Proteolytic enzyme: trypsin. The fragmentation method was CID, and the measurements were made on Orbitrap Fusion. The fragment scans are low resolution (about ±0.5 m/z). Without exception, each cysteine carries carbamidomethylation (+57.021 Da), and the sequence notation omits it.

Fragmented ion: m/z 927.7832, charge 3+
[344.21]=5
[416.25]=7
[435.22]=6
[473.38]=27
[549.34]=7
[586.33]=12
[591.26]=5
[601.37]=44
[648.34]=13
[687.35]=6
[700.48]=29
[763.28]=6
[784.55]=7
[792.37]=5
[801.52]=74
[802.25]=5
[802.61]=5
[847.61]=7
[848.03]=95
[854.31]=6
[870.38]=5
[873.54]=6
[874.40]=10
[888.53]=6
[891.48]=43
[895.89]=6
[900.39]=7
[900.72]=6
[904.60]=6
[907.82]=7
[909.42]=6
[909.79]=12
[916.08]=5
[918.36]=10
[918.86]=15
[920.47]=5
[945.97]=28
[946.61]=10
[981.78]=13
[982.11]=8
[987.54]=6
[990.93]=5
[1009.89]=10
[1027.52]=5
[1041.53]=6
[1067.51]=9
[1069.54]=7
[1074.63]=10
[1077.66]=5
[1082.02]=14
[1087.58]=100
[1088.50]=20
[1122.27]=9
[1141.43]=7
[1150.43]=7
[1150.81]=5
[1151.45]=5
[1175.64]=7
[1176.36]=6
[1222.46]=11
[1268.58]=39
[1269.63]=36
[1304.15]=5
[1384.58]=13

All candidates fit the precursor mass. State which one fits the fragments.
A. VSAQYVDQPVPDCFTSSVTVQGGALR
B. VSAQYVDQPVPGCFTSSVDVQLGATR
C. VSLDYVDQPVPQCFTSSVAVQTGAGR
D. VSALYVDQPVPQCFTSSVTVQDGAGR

Candidate A. Matched b and y ions stand at 18 for A, 9 for B, 6 for C and 2 for D.

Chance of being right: 0.99
Fragment ions: 416.25 (y(4)+) | 473.38 (y(5)+) | 549.34 (b(5)+) | 601.37 (y(6)+) | 648.34 (b(6)+) | 700.48 (y(7)+) | 763.28 (b(7)+) | 784.55 (y(8)-NH3+) | 801.52 (y(8)+) | 848.03 (y(16)++) | 873.54 (b(8)-H2O+) | 874.40 (b(8)-NH3+) | 888.53 (y(17)-H2O++) | 891.48 (b(8)+) | 945.97 (y(18)++) | 982.11 (b(18)-H2O++) | 987.54 (y(10)+) | 990.93 (b(18)++) | 1009.89 (y(19)++) | 1041.53 (b(19)++) | 1067.51 (y(20)++) | 1069.54 (b(10)-H2O+) | 1074.63 (y(11)+) | 1082.02 (b(20)-H2O++) | 1087.58 (b(10)+) | 1088.50 (b(10)+ 13C) | 1175.64 (y(12)+) | 1304.15 (b(25)++)